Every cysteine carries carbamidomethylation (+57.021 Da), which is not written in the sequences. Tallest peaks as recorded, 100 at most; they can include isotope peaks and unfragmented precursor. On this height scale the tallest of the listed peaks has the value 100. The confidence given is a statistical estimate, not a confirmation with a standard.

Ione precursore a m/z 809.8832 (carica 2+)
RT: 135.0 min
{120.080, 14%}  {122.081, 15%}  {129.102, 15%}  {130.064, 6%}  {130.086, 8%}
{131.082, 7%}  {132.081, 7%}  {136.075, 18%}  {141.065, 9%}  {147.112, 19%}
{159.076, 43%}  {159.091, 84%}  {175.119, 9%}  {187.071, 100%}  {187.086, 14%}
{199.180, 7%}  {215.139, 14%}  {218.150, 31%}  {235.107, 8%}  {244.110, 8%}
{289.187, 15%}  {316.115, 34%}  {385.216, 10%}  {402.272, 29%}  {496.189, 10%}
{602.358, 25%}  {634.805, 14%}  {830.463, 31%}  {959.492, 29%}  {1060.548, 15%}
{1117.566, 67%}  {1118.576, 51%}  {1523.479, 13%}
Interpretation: GEEWGTEDIAEIAAK 99%
Chemical formula: C70H107N17O27
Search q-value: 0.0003
Measured neutral mass: 1617.752 Da
Stretches of unproven order: G1-E2, D8-I9, A10-E11
Fragment ions: 147.112 y1, 218.150 y2, 289.187 y3, 402.272 y4, 602.358 y6, 830.463 y8, 959.492 y9, 1060.548 y10, 1117.566 y11, 187.071 b2, 316.115 b3, 129.102 y1-H2O, 130.086 y1-NH3, 159.076 a2, 244.110 internal WG, 159.091 immonium W, 1118.576 y11 isotope

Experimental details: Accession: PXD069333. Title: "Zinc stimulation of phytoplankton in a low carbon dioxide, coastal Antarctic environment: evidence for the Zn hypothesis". Experimental condition: organism: marine phytoplankton community (marine metagenome); material: seawater particulate biomass on GFF filter; setting: coastal Antarctic surface ocean, shipboard incubation; treatment: iron + zinc. Proteins were subjected to digestion with trypsin. MS used: Orbitrap Fusion.